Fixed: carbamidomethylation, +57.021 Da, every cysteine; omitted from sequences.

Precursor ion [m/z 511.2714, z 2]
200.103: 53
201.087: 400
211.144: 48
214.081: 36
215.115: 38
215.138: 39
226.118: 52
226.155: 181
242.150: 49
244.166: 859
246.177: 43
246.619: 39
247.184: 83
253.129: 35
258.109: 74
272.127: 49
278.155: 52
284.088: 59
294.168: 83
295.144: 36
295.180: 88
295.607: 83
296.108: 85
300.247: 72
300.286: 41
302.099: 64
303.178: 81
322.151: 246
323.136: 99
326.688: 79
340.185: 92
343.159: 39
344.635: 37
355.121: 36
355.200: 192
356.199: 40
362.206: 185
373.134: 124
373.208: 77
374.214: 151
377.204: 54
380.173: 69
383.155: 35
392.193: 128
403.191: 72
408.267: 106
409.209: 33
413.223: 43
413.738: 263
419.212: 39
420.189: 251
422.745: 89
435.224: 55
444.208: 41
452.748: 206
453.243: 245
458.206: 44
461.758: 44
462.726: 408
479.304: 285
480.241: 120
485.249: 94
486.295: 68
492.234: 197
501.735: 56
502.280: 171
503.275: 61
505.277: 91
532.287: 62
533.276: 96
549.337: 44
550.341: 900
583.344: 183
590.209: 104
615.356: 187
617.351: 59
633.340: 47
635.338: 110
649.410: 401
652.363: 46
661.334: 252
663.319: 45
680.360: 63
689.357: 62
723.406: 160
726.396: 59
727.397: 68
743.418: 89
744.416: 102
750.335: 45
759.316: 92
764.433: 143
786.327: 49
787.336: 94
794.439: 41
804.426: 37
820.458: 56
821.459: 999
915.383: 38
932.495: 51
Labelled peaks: b2 at 201.087; internal VAA at 242.150; b3 at 258.109; internal GDV at 272.127; y2-NH3 at 278.155; internal EGD-H2O at 284.088; y2 at 295.180; internal EGD at 302.099; internal GDVA at 343.159; b4-H2O at 355.121; b4 at 373.134; y3 at 408.267; y4 at 479.304; y5 at 550.341; y6 at 649.410; y7 at 764.433; y8-NH3 at 804.426; y8 at 821.459; y9-H2O at 932.495
Rank 1: AEGDVAALNR[Label:13C(6)], confident, 99%
Calculated mass: 1020.5296 Da
Precursor error: -1.3 ppm
Intensity explained: 32%
Bond coverage: 7 of 9
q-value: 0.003
Protein match: Tropomyosin alpha-4 chain (TPM4, P67936)
Organism: Homo sapiens
Precursor neutral mass: 1020.528 Da
Residues whose order the peaks leave open: A1-E2, N9-R10

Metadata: The sample is from Homo sapiens. Sample conditions: strain: Jurkat (CD22BBz CAR clone) co-incubated with NALM6; material: cells; time: 15 min co-incubation; extract: phosphopeptides (TiO2 and Fe-NTA enrichment); fraction: high pH fraction 5. The protein sample was treated with trypsin for digestion. Acquired on Q Exactive HF-X with HCD.